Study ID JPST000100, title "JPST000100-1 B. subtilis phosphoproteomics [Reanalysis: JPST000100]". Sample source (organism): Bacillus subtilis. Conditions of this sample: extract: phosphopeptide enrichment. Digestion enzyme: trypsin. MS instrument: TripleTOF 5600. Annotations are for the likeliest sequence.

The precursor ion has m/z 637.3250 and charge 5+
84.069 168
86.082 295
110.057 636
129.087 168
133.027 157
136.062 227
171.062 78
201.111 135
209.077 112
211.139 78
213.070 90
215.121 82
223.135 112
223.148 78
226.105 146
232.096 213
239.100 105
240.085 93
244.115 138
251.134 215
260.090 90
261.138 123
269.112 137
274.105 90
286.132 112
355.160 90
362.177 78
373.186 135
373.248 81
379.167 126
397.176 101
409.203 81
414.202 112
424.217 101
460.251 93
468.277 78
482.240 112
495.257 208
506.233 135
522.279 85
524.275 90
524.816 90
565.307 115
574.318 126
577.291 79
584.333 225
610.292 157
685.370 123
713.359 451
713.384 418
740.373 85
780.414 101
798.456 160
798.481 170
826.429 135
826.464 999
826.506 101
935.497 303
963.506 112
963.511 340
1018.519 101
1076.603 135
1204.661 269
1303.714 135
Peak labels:
y3	424.217
y4	495.257
y5	610.292
y27^3	1018.519
b3	414.202
b6	713.359
b7	826.429
b8	963.506
b9	1076.603
b10^2	574.318
b11	1204.661
b12	1303.714
b3-NH3	397.176
b10-H2O^2	565.307
Putative peptide: ERQIGELHLAGVC(cam)TDIC(cam)VLHTAVDAYNK, probability 90%
Mods: carbamidomethylation on C13 and carbamidomethylation on C17
Elemental formula: C136H220N40O44S2
Matched intensity: 21%
Bond coverage: 12 of 27
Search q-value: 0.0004
From protein: Uncharacterized isochorismatase family protein PncA (pncA, O32091)
Position in protein: 120-147